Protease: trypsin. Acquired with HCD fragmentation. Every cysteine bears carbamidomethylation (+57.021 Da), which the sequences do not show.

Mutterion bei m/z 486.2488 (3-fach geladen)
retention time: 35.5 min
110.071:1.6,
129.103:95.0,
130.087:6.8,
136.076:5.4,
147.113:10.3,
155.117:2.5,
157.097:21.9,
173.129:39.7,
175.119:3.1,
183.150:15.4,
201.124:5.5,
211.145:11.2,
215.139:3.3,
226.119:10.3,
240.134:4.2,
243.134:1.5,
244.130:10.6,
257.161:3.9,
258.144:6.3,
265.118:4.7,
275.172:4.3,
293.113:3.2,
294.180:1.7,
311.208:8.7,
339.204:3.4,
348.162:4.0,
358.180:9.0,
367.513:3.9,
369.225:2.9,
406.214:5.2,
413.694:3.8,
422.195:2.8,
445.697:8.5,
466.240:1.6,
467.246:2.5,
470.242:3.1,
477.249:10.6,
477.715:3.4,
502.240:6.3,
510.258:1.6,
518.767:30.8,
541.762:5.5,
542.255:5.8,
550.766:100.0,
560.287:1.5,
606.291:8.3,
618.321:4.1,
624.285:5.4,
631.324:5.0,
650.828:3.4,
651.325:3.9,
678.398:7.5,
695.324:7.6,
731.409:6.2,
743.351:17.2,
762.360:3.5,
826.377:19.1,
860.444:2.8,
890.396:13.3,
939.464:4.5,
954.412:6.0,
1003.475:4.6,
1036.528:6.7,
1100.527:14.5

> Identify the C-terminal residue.
The residue is lysine (K).

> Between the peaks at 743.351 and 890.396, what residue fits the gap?
The separation is 147.045, consistent with methionine (M) with oxidation at residue mass 147.035.

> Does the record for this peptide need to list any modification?
Yes, this peptide carries oxidation on M7.

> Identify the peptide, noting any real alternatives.
GVSIPLM[Oxidation]HEAMQK
Probability: 99%
Runners-up: -

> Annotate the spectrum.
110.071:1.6 [imm H],
129.103:95.0 [a2],
130.087:6.8 [y1-NH3],
136.076:5.4 [?],
147.113:10.3 [y1],
155.117:2.5 [?],
157.097:21.9 [b2],
173.129:39.7 [int(SI-CO)],
175.119:3.1 [?],
183.150:15.4 [int(IP-CO)],
201.124:5.5 [int(SI)],
211.145:11.2 [int(IP)],
215.139:3.3 [?],
226.119:10.3 [b3-H2O],
240.134:4.2 [?],
243.134:1.5 [?],
244.130:10.6 [b3],
257.161:3.9 [y2-H2O],
258.144:6.3 [y2-NH3],
265.118:4.7 [?],
275.172:4.3 [y2],
293.113:3.2 [?],
294.180:1.7 [?],
311.208:8.7 [?],
339.204:3.4 [b4-H2O],
348.162:4.0 [?],
358.180:9.0 [int(PLM[Oxidation])],
367.513:3.9 [?],
369.225:2.9 [?],
406.214:5.2 [y3],
413.694:3.8 [?],
422.195:2.8 [?],
445.697:8.5 [y7++],
466.240:1.6 [?],
467.246:2.5 [?],
470.242:3.1 [y8-CH4SO++],
477.249:10.6 [y4],
477.715:3.4 [?],
502.240:6.3 [y8++],
510.258:1.6 [?],
518.767:30.8 [y9-CH4SO++],
541.762:5.5 [y9-H2O++],
542.255:5.8 [y9-NH3++],
550.766:100.0 [y9++],
560.287:1.5 [?],
606.291:8.3 [y5],
618.321:4.1 [?],
624.285:5.4 [int(PLM[Oxidation]HE)],
631.324:5.0 [?],
650.828:3.4 [y11++],
651.325:3.9 [y11++ isotope],
678.398:7.5 [?],
695.324:7.6 [int(PLM[Oxidation]HEA)],
731.409:6.2 [?],
743.351:17.2 [y6],
762.360:3.5 [?],
826.377:19.1 [?],
860.444:2.8 [?],
890.396:13.3 [y7],
939.464:4.5 [?],
954.412:6.0 [?],
1003.475:4.6 [y8],
1036.528:6.7 [y9-CH4SO],
1100.527:14.5 [y9]

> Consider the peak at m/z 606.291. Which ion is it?
The peak at m/z 606.291 is assigned to y5, which represents the last 5 residues (EAMQK), charge 1+.

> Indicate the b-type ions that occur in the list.
b2 and b3.

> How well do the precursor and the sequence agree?
Calculated m/z 486.2477 implies an error of +2.2 ppm.

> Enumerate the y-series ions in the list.
y1, y2, y3, y4, y5, y6, y7, y8, y9 and y11.